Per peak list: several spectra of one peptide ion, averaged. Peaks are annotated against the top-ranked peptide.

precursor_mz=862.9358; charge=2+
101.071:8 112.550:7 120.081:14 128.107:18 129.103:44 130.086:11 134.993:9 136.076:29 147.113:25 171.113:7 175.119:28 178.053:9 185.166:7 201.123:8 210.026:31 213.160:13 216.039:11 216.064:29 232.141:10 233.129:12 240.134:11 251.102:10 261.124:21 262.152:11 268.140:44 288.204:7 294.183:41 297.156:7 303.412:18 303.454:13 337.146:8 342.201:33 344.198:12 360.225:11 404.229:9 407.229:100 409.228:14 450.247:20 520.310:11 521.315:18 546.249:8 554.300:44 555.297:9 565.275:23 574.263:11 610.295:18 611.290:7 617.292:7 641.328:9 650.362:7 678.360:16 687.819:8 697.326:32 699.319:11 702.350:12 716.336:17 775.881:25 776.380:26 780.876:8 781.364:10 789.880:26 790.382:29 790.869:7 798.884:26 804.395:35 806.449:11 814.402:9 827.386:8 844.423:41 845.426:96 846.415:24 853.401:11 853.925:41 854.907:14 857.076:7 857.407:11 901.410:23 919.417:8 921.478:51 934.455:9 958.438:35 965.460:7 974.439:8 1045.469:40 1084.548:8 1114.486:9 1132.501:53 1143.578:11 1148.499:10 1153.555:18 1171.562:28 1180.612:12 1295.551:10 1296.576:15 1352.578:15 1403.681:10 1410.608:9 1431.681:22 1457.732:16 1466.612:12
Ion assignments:
y1 +K	147.11
y2 +F	294.18
y4 +PY	554.30
y5 +S	641.33
y6 +Y	804.40
y7 +D	919.42
y12	1457.73
b2 +Q[Gln->pyro-Glu]R	268.14
b5 +PAE	565.28
b6 +I	678.36
b7 +K	806.45
b8 +D	921.48
b9 +Y	1084.55
b10 +S	1171.56
b12 +PY	1431.68
b12++	716.34
b13++ +F	789.88
y1-H2O	129.10
y1-NH3	130.09
y7-H2O	901.41
y9-NH3	1143.58
b10-H2O	1153.56
b13-H2O++	780.88
b13-NH3++	781.36
a6	650.36
a12	1403.68
parent-H2O++	853.93
imm(F)	120.08
imm(Y)	136.08
y4 isotope	555.30
b13++ isotope	790.38
First choice: Q[Gln->pyro-Glu]RPAEIKDYSPYFK
Match probability: 0.99
PTMs: cyclisation to pyroglutamate on Q1 | Chemical formula: C81H117N19O23 | Bond coverage: 9 of 13 | Order not fixed by the main ion series: Q1-R2, P3-E5, P11-Y12

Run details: The sample was obtained from Escherichia coli. Method used for fragmentation: HCD.